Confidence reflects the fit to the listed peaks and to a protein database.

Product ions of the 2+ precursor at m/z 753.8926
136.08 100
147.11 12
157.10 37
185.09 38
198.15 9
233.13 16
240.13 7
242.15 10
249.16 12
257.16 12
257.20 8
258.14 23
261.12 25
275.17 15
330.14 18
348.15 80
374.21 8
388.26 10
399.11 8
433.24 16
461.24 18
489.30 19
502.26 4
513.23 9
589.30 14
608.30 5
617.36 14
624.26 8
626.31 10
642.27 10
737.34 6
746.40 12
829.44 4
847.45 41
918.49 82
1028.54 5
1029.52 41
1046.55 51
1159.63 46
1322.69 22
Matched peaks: 147.11 (y1), 275.17 (y2), 388.26 (y3), 489.30 (y4), 617.36 (y5), 746.40 (y6), 847.45 (y7), 918.49 (y8), 1046.55 (y9), 1159.63 (y10), 1322.69 (y11), 185.09 (b2), 348.15 (b3), 461.24 (b4), 589.30 (b5), 257.16 (y2-H2O), 258.14 (y2-NH3), 829.44 (y7-H2O), 1028.54 (y9-H2O), 1029.52 (y9-NH3), 330.14 (b3-H2O), 157.10 (a2), 433.24 (a4), 233.13 (int(PY-CO)), 242.15 (int(LQ)), 261.12 (int(PY)), 374.21 (int(PYL)), 502.26 (int(PYLQ)), 136.08 (Imm-Y)
Likeliest peptide: SPYLQATEQTIQK (99%)
PTMs: none
Elemental formula: C66H107N17O23
Precursor mass error: -1.3 ppm
Share of listed intensity explained: 90%
Backbone bonds with an ion: 11 of 12

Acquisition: The biological material was derived from Schistosoma mansoni. Reanalysis of shotgun proteomics data from dissected esophageal fragments of adult Schistosoma mansoni worms, aimed at characterising esophageal gland proteins (such as MEG proteins) as potential vaccine antigens. The original design compared esophageal fragments with the posterior male body as a reference proteome. Sample details: material: esophageal fragment of adult worm; time: adult, 45 days after mouse infection. Proteins were subjected to digestion with trypsin. MS instrument: Q Exactive HF.